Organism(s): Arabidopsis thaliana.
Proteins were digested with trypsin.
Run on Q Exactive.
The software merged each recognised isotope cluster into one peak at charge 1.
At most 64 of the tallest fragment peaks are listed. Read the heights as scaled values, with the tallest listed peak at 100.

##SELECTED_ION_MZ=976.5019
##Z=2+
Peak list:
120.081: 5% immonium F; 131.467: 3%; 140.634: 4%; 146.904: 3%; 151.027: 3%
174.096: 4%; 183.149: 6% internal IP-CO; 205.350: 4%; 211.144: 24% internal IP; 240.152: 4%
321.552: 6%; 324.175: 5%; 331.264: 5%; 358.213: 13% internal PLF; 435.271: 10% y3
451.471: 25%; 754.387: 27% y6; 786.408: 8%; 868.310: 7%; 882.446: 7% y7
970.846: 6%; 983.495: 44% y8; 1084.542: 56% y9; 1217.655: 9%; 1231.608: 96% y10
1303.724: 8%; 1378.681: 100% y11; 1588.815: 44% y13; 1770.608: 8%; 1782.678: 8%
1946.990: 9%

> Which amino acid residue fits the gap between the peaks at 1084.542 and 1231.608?
Gap 147.066: phenylalanine (F), residue mass 147.068.

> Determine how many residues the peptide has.
16 amino acid residues.

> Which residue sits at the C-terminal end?
R (arginine).

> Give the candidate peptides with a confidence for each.
YSIPLFFTTQGFDIFR
Match confidence: firm, 99%

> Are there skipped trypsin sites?
None were missed.

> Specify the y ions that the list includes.
y3, y6, y7, y8, y9, y10, y11 and y13.

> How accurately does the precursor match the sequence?
The mass error is +0.6 ppm, as the calculated m/z is 976.5013.